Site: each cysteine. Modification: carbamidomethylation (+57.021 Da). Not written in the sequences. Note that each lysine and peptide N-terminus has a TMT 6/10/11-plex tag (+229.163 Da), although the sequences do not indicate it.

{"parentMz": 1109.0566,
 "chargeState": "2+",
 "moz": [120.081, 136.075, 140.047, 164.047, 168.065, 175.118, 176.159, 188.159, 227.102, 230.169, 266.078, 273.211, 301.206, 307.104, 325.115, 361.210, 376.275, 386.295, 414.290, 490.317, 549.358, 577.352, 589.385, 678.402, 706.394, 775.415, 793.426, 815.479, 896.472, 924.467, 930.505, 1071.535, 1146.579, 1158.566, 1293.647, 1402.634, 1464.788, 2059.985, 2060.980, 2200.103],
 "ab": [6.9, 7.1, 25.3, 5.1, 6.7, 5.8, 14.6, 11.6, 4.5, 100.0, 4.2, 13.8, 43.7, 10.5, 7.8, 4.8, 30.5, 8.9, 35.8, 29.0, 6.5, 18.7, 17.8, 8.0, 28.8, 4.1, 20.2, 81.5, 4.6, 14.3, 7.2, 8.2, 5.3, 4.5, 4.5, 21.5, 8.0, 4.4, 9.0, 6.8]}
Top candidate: ALYESMFSEDPEVNK
P(correct): 0.99
Mods: only the fixed ones | Chemical formula: C93[13C]8H155N19[15N]2O32S | Precursor error: -4.1 ppm | Matched intensity: 81% | Bond coverage: 13 of 14 | Species: Nematostella vectensis | Precursor neutral mass: 2216.099 Da | Residues the ladder does not order: P11-E12
Annotation:
* 230.169 = intact tag
* 815.479 = y5
* 301.206 = b1
* 414.290 = b2
* 376.275 = y1
* 490.317 = y2
* 706.394 = b4
* 1402.634 = b10
* 793.426 = b5
* 577.352 = b3
* 589.385 = y3
* 924.467 = b6
* 273.211 = a1
* 386.295 = a2
* 1071.535 = b7
* 678.402 = a4
* 930.505 = y6
* 136.075 = imm(Y)
* 120.081 = imm(F)
* 549.358 = a3
* 1146.579 = y8
* 896.472 = a6
* 1293.647 = y9
* 1158.566 = b8
* 227.102 = internal PE
* 775.415 = b5-H2O

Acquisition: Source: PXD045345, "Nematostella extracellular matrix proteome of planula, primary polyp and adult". The sample originates from Nematostella vectensis. Experimental condition: material: decellularized mesoglea (extracellular matrix). The protease used was trypsin. The spectra were recorded on Q Exactive.